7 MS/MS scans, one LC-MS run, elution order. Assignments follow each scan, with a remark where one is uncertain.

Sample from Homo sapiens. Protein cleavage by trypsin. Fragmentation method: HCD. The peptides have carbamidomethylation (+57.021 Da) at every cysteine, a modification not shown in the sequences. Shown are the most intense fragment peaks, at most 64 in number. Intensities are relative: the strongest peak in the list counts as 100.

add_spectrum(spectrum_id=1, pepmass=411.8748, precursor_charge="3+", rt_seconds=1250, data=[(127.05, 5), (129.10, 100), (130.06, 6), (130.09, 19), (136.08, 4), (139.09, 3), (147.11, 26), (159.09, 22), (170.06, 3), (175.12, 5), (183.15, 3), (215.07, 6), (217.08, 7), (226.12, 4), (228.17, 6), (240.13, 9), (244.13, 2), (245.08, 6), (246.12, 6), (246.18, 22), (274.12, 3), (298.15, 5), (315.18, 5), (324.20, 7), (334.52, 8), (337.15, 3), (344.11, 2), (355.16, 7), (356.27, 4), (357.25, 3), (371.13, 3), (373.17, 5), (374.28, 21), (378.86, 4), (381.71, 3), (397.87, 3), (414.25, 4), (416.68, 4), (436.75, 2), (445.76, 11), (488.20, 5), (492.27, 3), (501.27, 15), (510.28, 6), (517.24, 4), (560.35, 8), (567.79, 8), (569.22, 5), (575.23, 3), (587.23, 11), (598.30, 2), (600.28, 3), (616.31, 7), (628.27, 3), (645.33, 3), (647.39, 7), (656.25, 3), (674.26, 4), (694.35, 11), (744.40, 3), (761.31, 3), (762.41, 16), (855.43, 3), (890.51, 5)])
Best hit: (+42.01)-GDEKDSWKVK
Assignment confidence: 0.99
Alternative assignments: none found
Assigned peaks: 129.10 (y1-H2O), 130.09 (y1-NH3), 147.11 (y1), 159.09 (immonium W), 215.07 (b2), 217.08 (int. DE-CO), 228.17 (y2-H2O), 244.13 (int. KD), 245.08 (int. DE), 246.12 (int. SW-CO), 246.18 (y2), 274.12 (int. SW), 315.18 (int. WK), 324.20 (y5 2+), 344.11 (b3), 355.16 (int. DEK-H2O), 356.27 (y3-H2O), 357.25 (y3-NH3), 373.17 (int. DEK), 374.28 (y3), 378.86 (y9 3+), 381.71 (y6 2+), 414.25 (int. WKV), 436.75 (y7-H2O 2+), 445.76 (y7 2+), 488.20 (int. DEKD), 501.27 (y8-H2O 2+), 510.28 (y8 2+), 517.24 (int. KDSW), 560.35 (y4), 567.79 (y9 2+), 569.22 (b5-H2O), 587.23 (b5), 647.39 (y5), 656.25 (b6-H2O), 674.26 (b6), 744.40 (y6-H2O), 762.41 (y6), 890.51 (y7)

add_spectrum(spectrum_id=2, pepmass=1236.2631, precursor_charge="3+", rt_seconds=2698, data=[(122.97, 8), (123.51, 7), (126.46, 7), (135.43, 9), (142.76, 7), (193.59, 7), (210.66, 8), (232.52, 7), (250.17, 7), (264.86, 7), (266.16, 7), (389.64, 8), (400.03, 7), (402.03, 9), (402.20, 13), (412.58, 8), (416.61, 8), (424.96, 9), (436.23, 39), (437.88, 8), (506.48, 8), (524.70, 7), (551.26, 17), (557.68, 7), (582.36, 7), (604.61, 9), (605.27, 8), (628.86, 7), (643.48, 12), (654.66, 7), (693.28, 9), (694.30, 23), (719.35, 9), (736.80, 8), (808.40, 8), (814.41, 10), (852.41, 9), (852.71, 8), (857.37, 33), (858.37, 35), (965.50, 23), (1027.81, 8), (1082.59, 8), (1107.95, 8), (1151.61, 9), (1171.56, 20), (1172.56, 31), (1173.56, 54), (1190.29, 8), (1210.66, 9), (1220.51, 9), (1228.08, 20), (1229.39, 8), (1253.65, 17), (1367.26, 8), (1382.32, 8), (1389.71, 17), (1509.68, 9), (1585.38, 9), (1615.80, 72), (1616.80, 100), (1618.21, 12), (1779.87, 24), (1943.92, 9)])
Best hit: (+42.01)-SCLCNRFVRSKADEYYPEHTSVLSTIDFGGR
Assignment confidence: 0.60
Alternative assignments: none found
Assigned peaks: 402.20 (int. SKAD), 436.23 (y4), 551.26 (y5), 808.40 (y15 2+), 852.41 (y8), 965.50 (y9), 1151.61 (y11), 1228.08 (y22-NH3 2+), 1389.71 (y13), 1615.80 (y15), 1616.80 (y15 M+1)

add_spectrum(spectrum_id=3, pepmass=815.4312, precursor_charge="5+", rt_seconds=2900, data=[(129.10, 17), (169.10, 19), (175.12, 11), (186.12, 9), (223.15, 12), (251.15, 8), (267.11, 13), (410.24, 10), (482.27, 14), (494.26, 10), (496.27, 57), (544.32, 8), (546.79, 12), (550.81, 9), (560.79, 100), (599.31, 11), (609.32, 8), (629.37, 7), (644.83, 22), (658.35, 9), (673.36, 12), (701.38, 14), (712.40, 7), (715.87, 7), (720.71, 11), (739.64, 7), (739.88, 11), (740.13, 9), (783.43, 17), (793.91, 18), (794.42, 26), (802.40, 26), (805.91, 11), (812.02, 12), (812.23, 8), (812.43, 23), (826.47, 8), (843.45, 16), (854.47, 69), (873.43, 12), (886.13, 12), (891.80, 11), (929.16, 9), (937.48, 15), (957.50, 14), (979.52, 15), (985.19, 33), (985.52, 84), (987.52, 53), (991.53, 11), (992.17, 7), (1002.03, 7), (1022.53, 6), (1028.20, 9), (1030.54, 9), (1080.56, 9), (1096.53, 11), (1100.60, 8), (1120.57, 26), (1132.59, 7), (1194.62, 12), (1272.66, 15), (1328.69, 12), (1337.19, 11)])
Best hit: RLEAELAAHEPAIQGVLDTGKKLSDDNTIGKEEIQQR
Assignment confidence: 0.99
Alternative assignments: none found
Assigned peaks: 169.10 (int. PA), 175.12 (y1), 186.12 (int. GK), 267.11 (int. HE), 410.24 (int. PAIQ), 494.26 (y8 2+), 496.27 (b9 2+), 544.32 (y4), 550.81 (y9 2+), 560.79 (b10 2+), 599.31 (b5), 609.32 (b11 2+), 644.83 (b12 2+), 658.35 (y11 2+), 673.36 (y5), 701.38 (b13 2+), 712.40 (b6), 715.87 (y12 2+), 720.71 (y19 3+), 783.43 (b7), 793.91 (b15 2+), 794.42 (b15 2+ M+1), 802.40 (y6), 812.02 (prec-NH3 5+), 812.23 (prec-NH3 5+ M+1), 812.43 (prec-NH3 5+ M+2), 826.47 (a8), 843.45 (b16 2+), 854.47 (b8), 873.43 (y15 2+), 929.16 (y25 3+), 937.48 (y16 2+), 957.50 (b18 2+), 985.19 (y27 3+), 985.52 (y27 3+ M+1), 987.52 (y8), 991.53 (b9), 1028.20 (y28 3+), 1080.56 (y19 2+), 1100.60 (y9), 1120.57 (b10), 1194.62 (y21 2+), 1272.66 (y23 2+)

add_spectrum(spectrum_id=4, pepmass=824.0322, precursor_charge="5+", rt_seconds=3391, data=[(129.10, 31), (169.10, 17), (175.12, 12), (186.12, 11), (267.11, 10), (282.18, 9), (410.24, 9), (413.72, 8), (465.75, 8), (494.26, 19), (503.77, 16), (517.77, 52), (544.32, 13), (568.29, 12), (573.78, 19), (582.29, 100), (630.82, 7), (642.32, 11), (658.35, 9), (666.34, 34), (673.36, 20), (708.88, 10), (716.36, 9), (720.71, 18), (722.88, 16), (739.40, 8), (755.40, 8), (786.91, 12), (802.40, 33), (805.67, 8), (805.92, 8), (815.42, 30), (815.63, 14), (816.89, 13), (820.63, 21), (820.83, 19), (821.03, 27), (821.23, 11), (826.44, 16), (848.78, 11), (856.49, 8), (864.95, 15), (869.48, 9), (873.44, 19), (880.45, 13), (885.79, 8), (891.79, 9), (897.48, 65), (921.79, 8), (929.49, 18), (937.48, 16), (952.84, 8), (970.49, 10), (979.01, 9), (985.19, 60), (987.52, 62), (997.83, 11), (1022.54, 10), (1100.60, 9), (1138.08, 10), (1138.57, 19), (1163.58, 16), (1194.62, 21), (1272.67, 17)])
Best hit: (+43.01)-RLEAELAAHEPAIQGVLDTGKKLSDDNTIGKEEIQQR
Assignment confidence: 0.99
Alternative assignments: none found
Assigned peaks: 169.10 (int. PA), 175.12 (y1), 186.12 (int. GK), 267.11 (int. HE), 282.18 (int. PAI), 410.24 (int. PAIQ), 413.72 (b7 2+), 465.75 (y7 2+), 494.26 (y8 2+), 517.77 (b9 2+), 544.32 (y4), 573.78 (b10-NH3 2+), 582.29 (b10 2+), 630.82 (b11 2+), 642.32 (b5), 658.35 (y11 2+), 666.34 (b12 2+), 673.36 (y5), 720.71 (y19 3+), 722.88 (b13 2+), 755.40 (b6), 786.91 (b14 2+), 802.40 (y6), 815.42 (b15 2+), 816.89 (y14 2+), 820.63 (prec-NH3 5+), 820.83 (prec-NH3 5+ M+1), 821.03 (prec-NH3 5+ M+2), 821.23 (prec-NH3 5+ M+3), 826.44 (b7), 848.78 (y23 3+), 864.95 (b16 2+), 869.48 (a8), 873.44 (y15 2+), 880.45 (b8-NH3), 897.48 (b8), 937.48 (y16 2+), 952.84 (y26 3+), 970.49 (y8-NH3), 979.01 (b18 2+), 985.19 (y27 3+), 987.52 (y8), 1100.60 (y9), 1138.08 (y20 2+), 1138.57 (y20 2+ M+1), 1163.58 (b10), 1194.62 (y21 2+), 1272.67 (y23 2+)

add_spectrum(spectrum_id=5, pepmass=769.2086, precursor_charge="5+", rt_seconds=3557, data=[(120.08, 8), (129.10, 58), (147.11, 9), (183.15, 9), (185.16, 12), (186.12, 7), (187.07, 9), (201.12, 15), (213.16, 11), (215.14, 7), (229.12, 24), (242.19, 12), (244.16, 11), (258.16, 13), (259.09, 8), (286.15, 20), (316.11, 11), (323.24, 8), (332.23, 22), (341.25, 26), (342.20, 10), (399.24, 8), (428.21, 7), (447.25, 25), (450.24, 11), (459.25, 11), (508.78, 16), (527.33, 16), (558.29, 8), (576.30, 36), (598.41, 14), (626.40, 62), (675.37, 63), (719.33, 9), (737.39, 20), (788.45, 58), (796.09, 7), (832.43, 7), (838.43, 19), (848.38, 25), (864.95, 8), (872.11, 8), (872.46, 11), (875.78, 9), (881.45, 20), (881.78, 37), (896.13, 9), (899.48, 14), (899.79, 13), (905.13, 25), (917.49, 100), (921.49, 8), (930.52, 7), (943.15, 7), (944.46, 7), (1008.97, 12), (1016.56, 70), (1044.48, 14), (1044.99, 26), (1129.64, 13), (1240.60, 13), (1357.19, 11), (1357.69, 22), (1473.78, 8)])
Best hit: KLVWVPSDKSGFEPASLKEEVGEEAIVELVEN(+0.98)GKK
Assignment confidence: 0.99
Alternative assignments: none found
Assigned peaks: 120.08 (immonium F), 129.10 (y1-H2O), 147.11 (y1), 185.16 (int. LV-CO), 186.12 (int. GK), 187.07 (int. GE), 201.12 (int. SL), 213.16 (int. LV), 229.12 (int. EV), 242.19 (b2), 258.16 (int. VW-CO), 259.09 (int. EE), 286.15 (int. VW), 316.11 (int. GEE), 323.24 (b3-H2O), 332.23 (y3), 341.25 (b3), 342.20 (int. IVE), 399.24 (int. LVW), 428.21 (int. PSDK), 447.25 (y4), 450.24 (y8-H2O 2+), 459.25 (y8 2+), 508.78 (y9 2+), 527.33 (b4), 558.29 (y5-H2O), 576.30 (y5), 598.41 (a5), 626.40 (b5), 675.37 (y6), 737.39 (b13 2+), 788.45 (y7), 838.43 (b23 3+), 864.95 (b16 2+), 881.45 (b24 3+), 881.78 (b24 3+ M+1), 899.48 (y8-H2O), 905.13 (b25 3+), 917.49 (y8), 921.49 (b17 2+), 1016.56 (y9), 1129.64 (y10), 1357.19 (b25 2+), 1357.69 (b25 2+ M+1), 1473.78 (b13)

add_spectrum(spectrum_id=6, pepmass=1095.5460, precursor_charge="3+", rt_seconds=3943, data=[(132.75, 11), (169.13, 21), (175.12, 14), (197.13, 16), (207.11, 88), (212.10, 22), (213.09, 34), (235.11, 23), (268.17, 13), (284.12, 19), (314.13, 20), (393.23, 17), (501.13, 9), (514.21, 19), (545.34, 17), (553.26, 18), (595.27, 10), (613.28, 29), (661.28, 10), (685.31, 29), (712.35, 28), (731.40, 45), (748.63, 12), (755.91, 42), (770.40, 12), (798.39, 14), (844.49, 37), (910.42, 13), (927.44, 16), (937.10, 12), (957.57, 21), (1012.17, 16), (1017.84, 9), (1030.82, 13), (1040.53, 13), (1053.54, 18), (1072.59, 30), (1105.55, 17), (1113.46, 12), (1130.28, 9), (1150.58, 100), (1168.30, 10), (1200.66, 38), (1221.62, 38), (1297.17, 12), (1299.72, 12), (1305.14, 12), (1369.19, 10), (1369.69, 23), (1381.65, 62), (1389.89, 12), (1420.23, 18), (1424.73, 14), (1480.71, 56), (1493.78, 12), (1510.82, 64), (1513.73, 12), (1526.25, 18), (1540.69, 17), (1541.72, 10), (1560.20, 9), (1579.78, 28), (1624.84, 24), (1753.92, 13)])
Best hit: SFPDTGSLNLELEEQNPNVQDILGELREK
Assignment confidence: 0.90
Alternative assignments: none found
Assigned peaks: 207.11 (a2), 235.11 (b2), 314.13 (int. PDT), 545.34 (y4), 731.40 (y6), 755.91 (y13 2+), 844.49 (y7), 957.57 (y8), 1053.54 (y18-H2O 2+), 1072.59 (y9), 1200.66 (y10), 1297.17 (y22 2+), 1299.72 (y11), 1369.19 (y24 2+), 1369.69 (y24 2+ M+1), 1493.78 (y13-NH3), 1510.82 (y13), 1624.84 (y14)

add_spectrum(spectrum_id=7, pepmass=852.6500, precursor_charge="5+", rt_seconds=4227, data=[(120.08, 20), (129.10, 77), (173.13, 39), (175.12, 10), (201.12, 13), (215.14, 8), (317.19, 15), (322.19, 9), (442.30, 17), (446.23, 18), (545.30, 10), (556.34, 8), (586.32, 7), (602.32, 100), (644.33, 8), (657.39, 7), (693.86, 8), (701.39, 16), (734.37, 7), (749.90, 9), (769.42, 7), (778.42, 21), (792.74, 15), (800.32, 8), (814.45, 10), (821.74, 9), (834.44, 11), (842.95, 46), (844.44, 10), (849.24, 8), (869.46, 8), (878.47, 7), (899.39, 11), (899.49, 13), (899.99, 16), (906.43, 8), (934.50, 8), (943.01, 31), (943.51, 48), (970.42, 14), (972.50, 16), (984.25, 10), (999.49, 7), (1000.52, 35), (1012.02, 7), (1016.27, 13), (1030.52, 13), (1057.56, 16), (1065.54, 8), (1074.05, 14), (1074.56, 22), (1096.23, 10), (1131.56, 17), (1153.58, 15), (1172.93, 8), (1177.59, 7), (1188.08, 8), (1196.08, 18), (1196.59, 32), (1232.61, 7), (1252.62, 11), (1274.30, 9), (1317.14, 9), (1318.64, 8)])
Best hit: SLKLNTAEDAKDVIKEIEDFDSLEALRLEGNTVGVEAAR
Assignment confidence: 0.99
Alternative assignments: none found
Assigned peaks: 120.08 (immonium F), 173.13 (a2), 175.12 (y1), 201.12 (b2), 317.19 (y3), 442.30 (b4), 446.23 (y4), 545.30 (y5), 556.34 (b5), 586.32 (b11 2+), 602.32 (y6), 657.39 (b6), 701.39 (y7), 749.90 (b14 2+), 769.42 (y15-H2O 2+), 778.42 (y15 2+), 834.44 (y16-NH3 2+), 842.95 (y16 2+), 849.24 (prec-NH3 5+), 869.46 (b16-H2O 2+), 878.47 (b16 2+), 899.49 (y17 2+), 899.99 (y17 2+ M+1), 934.50 (y18-NH3 2+), 943.01 (y18 2+), 943.51 (y18 2+ M+1), 972.50 (b9), 1000.52 (y19 2+), 1065.54 (y20-NH3 2+), 1074.05 (y20 2+), 1074.56 (y20 2+ M+1), 1096.23 (b29 3+), 1131.56 (y21 2+), 1188.08 (b21 2+), 1196.08 (y22 2+), 1196.59 (y22 2+ M+1), 1252.62 (y23 2+), 1317.14 (y24 2+)